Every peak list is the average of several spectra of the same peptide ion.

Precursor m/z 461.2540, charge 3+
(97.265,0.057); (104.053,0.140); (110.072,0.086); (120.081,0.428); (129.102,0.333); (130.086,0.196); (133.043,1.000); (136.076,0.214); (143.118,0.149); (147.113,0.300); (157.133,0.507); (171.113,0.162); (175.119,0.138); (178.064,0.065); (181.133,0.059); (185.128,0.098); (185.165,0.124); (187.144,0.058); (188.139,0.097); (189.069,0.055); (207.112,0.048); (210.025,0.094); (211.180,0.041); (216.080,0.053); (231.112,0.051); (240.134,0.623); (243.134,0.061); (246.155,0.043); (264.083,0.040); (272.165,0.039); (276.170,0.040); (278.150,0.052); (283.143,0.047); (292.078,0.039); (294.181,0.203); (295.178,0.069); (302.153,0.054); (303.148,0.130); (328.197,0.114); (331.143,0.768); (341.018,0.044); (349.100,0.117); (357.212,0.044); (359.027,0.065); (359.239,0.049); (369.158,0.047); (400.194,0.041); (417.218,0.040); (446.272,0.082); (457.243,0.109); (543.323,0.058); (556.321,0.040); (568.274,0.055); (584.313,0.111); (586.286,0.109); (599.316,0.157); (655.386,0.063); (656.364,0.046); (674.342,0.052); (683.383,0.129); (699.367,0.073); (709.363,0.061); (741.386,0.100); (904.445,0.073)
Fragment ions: 147.113 is y1 +K | 294.181 is y2 +F | 457.243 is y3 +Y | 586.286 is y4 +E | 699.367 is y5 +I | 599.316 is y9^2+ | 185.128 is b2 +AL | 584.313 is b5 +NRE | 683.383 is b6 +V | 129.102 is y1-18 | 130.086 is y1-17 | 276.170 is y2-18 | 568.274 is y4-18 | 157.133 is a2 | 556.321 is a5 | 655.386 is a6 | 400.194 is int NRE | 120.081 is imm F | 136.076 is imm Y
Leading candidate: ALNREVIEYFK
Posterior probability: 99%
Could also be: none
Molecular formula: C64H100N16O18
Calculated mass: 1380.7402 Da
From protein: Putrescine aminotransferase (patA, P42588)
Residues: 33-43
Residues whose order the peaks leave open: A1-L2, N3-E5

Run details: The sample derives from Escherichia coli. MS2 fragmentation method: HCD.